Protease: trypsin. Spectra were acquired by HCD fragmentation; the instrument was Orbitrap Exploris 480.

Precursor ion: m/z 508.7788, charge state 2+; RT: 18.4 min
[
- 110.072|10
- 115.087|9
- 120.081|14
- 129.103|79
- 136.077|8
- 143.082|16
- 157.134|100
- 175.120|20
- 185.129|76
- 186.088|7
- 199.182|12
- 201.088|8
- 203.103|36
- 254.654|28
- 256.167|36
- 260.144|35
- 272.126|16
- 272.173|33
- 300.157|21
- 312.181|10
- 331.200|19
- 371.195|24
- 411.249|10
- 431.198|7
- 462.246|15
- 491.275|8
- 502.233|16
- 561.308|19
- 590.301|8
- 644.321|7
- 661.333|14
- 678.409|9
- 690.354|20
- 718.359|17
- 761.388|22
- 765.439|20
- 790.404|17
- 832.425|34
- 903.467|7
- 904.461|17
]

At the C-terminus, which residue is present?
Serine, symbol S.

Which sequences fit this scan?
ALAAEVMKPS
Est. probability: 0.99

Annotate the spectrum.
mz,ion
203.10,y2
331.20,y3
462.25,y4
561.31,y5
690.35,y6
761.39,y7
832.43,y8
185.13,b2
256.17,b3
157.13,a2
115.09,internal-AA-CO
143.08,internal-AA
201.09,internal-AE
260.14,internal-MK
272.13,internal-AAE
300.16,internal-AEV
371.20,internal-AAEV
431.20,internal-AEVM

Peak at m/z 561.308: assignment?
It is y5 at m/z 561.308: the last 5 residues (VMKPS), charge 1+.

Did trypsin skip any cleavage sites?
No site was missed.

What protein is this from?
Transcriptional attenuator, LytR family (SAMN02745219_02173, A0A1M6I0U6, Desulfofundulus thermosubterraneus), residues 191 to 200.

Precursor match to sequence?
A theoretical m/z of 508.7759 puts the error at +5.7 ppm.